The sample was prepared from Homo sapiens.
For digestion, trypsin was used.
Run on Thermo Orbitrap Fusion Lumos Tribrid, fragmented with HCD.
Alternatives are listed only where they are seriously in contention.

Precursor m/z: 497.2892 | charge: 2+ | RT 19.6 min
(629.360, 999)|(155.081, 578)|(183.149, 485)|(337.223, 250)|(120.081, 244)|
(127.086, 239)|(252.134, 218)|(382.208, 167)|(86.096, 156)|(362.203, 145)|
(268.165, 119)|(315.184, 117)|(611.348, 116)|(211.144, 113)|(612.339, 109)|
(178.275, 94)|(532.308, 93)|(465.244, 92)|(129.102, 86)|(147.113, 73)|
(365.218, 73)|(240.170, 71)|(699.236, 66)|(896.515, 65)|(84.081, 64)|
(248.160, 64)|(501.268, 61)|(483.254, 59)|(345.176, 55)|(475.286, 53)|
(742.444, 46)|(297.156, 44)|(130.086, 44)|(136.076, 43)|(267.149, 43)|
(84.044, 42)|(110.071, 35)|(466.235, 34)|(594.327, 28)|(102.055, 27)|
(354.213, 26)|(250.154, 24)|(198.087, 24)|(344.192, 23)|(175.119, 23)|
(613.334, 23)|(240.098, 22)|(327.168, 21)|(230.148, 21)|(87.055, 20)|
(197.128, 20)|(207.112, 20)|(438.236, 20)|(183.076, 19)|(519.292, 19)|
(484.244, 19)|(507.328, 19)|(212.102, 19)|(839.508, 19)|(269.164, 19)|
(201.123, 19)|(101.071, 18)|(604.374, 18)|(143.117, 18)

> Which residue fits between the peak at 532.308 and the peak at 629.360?
A gap of 97.052 fits proline (P), residue mass 97.053.

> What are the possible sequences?
  GPLPPTGNLK (very strong, 98%)

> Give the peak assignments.
immonium K-NH3 84.081 | immonium L/I 86.096 | immonium N 87.055 | a2 127.086 | y1-H2O 129.102 | y1-NH3 130.086 | y1 147.113 | b2 155.081 | internal PL-CO 183.149 | internal PL 211.144 | a3 240.170 | b3-H2O 250.154 | b3 268.165 | y6^2 315.184 | a4 337.223 | b4 365.218 | internal PTGNL 483.254 | y5 532.308 | y6-H2O 611.348 | y6-NH3 612.339 | y6 629.360

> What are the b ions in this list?
b2, b3 and b4.